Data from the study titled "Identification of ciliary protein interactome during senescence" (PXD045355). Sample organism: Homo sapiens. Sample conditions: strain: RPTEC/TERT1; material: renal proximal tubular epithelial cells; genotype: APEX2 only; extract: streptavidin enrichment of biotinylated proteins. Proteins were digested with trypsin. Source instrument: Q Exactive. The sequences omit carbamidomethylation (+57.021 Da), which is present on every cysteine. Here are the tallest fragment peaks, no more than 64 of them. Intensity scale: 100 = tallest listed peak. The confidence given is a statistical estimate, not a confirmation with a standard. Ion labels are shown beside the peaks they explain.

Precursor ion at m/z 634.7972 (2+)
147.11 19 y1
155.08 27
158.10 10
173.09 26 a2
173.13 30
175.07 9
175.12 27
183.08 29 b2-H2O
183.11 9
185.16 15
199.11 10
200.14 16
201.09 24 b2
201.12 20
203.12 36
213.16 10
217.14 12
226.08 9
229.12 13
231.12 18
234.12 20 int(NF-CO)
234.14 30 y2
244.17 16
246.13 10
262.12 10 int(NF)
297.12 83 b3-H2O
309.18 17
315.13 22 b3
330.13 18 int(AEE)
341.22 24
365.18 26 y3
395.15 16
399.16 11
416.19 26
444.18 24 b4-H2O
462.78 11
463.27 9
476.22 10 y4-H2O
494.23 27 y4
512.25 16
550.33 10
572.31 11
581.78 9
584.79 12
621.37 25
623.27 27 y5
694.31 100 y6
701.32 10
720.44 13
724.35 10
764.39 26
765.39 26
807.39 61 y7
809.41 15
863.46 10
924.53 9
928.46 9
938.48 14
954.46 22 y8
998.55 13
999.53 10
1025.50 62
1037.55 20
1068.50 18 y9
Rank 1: EANFLAEEMSK [0.99]
Modified residues: none
Formula: C54H85N13O20S
Calculated monoisotopic mass: 1267.5755 Da
Intensity explained: 45%
Source protein: Kinesin-like protein KIF13A (KIF13A, Q9H1H9)
Observed mass: 1267.580 Da